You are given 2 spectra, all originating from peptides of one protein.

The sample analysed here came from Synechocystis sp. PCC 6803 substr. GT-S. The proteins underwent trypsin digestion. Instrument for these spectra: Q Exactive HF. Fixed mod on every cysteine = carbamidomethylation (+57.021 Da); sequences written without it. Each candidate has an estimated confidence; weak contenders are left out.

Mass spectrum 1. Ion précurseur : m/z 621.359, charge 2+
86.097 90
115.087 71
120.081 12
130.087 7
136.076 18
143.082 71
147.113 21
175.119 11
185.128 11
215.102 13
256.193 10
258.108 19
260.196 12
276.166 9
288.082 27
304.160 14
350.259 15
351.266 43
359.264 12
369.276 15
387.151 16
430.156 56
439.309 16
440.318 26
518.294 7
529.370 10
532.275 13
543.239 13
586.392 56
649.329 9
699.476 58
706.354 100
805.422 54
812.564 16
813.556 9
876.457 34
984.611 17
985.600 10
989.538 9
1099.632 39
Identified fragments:
147.113  y1 +K
260.196  y2 +I
359.264  y3 +V
529.370  y5 +GI
586.392  y6 +G
699.476  y7 +L
812.564  y8 +I
984.611  y10 +GD
1099.632  y11 +D
143.082  b1 +(+43.01)-V
258.108  b2 +D
430.156  b4 +GD
543.239  b5 +I
130.087  y1-NH3
115.087  a1
288.082  int(DGD)
86.097  Imm-L/I
Interpretation: (+43.01)-VDGDILGGIVIK
Confidence: 0.85
Other contenders: none of these (confidence 0.15)

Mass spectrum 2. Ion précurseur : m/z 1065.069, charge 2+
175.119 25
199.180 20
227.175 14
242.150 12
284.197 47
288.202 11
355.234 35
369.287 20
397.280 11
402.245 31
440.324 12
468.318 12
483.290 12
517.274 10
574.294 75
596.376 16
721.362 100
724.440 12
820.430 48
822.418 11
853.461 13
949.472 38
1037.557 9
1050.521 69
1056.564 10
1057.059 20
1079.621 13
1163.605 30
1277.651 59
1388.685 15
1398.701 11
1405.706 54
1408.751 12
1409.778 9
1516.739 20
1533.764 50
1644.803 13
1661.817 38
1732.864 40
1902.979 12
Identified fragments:
175.119  y1 +R
288.202  y2 +L
402.245  y3 +N
517.274  y4 +D
574.294  y5 +G
721.362  y6 +F
820.430  y7 +V
949.472  y8 +E
1050.521  y9 +T
1163.605  y10 +L
1277.651  y11 +N
1405.706  y12 +Q
1533.764  y13 +Q
1661.817  y14 +Q
1732.864  y15 +A
1902.979  y17 +GL
227.175  b2 +LI
284.197  b3 +G
397.280  b4 +L
468.318  b5 +A
596.376  b6 +Q
724.440  b7 +Q
1079.621  b10 +QNL
1388.685  y12-NH3
1516.739  y13-NH3
1644.803  y14-NH3
199.180  a2
369.287  a4
440.324  a5
1056.564  parent-NH3++
242.150  int(GLA)
355.234  int(IGLA)
1057.059  parent-NH3++ M+1
Interpretation: LIGLAQQQNLTEVFGDNLR
Confidence: 0.99
Other contenders: none

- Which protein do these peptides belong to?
  ATP synthase subunit delta (atpH, P27180).

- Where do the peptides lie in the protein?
  LIGLAQQQNLTEVFGDNLR (18-36), VDGDILGGIVIK (149-160).

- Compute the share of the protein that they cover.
  Coverage by residue: 31 of 185 (17%).